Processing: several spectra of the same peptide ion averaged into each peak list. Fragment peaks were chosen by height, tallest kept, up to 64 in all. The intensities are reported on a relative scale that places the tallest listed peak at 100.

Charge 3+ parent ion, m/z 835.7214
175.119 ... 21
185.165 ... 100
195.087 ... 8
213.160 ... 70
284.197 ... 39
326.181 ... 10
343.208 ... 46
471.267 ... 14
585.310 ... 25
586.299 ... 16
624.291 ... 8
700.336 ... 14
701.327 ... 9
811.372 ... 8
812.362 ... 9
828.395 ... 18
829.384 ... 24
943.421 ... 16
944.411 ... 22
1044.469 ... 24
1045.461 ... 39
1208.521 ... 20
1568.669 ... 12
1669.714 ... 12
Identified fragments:
175.119	y1 +R
343.208	y3 +PA
471.267	y4 +Q
586.299	y5 +N(+0.98)
701.327	y6 +D
829.384	y7 +Q
944.411	y8 +D
1045.461	y9 +T
1208.521	y10 +Y
1568.669	y13 +SC(+57.02)L
1669.714	y14 +T
213.160	b2 +LV
284.197	b3 +A
326.181	y3-NH3
811.372	y7-H2O
812.362	y7-NH3
185.165	a2
195.087	int. GH
Leading candidate: LVAMGGIGHTSC(+57.02)LYTDQDN(+0.98)QPAR - 99%
Elemental formula: C104H165N31O37S2
Matched intensity: 82%

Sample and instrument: Taxon: Escherichia coli. Precursor fragmentation: HCD.